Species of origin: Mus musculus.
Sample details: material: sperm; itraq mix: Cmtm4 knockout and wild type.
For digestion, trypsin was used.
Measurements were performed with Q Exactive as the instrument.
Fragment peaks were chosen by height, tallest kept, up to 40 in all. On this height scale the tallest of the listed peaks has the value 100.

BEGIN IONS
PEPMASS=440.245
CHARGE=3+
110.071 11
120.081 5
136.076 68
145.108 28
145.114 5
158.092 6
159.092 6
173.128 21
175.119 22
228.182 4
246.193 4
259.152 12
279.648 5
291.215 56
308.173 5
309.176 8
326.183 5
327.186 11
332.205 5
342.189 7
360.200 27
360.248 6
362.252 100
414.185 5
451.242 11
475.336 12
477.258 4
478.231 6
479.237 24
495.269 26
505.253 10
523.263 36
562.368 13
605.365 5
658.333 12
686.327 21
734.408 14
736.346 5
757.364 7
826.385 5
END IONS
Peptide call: (itraq4)-NTYYASIAK(itraq4) - confident
Formula: C55[13C]6H95N13[15N]2O17 | Bonds covered: 8 of 8 | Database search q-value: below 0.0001 | Neutral mass: 1317.713 Da | Stretches of unproven order: none
Fragment ions: 136.08 -> immonium Y | 145.11 -> intact tag | 259.15 -> b1 | 291.22 -> y1 | 332.21 -> a2 | 342.19 -> b2-H2O | 360.20 -> b2 | 362.25 -> y2 | 475.34 -> y3 | 495.27 -> a3 | 505.25 -> b3-H2O | 523.26 -> b3 | 562.37 -> y4 | 658.33 -> a4 | 686.33 -> b4 | 757.36 -> b5 | 826.39 -> b6-H2O